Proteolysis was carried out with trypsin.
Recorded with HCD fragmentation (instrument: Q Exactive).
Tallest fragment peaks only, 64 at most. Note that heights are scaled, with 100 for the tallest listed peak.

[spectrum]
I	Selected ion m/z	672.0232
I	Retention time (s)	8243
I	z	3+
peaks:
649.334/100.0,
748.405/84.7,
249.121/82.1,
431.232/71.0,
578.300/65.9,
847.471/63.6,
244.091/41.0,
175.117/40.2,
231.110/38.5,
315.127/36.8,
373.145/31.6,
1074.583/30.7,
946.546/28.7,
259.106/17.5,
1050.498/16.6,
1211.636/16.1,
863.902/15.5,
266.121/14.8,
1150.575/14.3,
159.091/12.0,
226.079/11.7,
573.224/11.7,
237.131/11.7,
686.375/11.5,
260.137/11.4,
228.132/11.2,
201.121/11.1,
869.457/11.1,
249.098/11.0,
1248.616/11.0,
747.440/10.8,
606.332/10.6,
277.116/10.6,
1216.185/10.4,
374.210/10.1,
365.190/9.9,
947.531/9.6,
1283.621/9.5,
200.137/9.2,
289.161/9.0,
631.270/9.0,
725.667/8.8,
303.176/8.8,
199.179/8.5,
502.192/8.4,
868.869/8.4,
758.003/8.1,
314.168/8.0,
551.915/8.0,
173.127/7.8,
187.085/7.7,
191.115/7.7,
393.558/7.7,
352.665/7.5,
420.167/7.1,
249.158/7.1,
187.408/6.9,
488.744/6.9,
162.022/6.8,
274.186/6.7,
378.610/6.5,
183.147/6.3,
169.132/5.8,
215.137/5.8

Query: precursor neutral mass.
Subtract 1.00728 from the m/z and multiply the result by 3: 2013.048 Da.

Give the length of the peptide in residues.
A total of 19 residues.

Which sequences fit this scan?
EFNEALVHQVVVAFGAGAR
Probability: 99%

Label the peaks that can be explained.
m/z 649.334: y7
m/z 748.405: y8
m/z 249.121: a2
m/z 431.232: y5
m/z 578.300: y6
m/z 847.471: y9
m/z 244.091: int(NE)
m/z 175.117: y1
m/z 315.127: int(NEA)
m/z 373.145: b3-H2O
m/z 1074.583: y11
m/z 946.546: y10
m/z 259.106: b2-H2O
m/z 1050.498: b9-H2O
m/z 1211.636: y12
m/z 266.121: int(HQ)
m/z 226.079: int(NE-H2O)
m/z 573.224: b5-H2O
m/z 237.131: int(VH)
m/z 228.132: int(QV)
m/z 869.457: y17++
m/z 1248.616: b11-H2O
m/z 606.332: y12++
m/z 277.116: b2
m/z 374.210: y4
m/z 365.190: int(VHQ)
m/z 200.137: int(QV-CO)
m/z 303.176: y3
m/z 502.192: b4-H2O
m/z 314.168: int(EAL)

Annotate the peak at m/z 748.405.
The peak at m/z 748.405 belongs to y8, i.e. the last 8 residues (VAFGAGAR), charge 1+.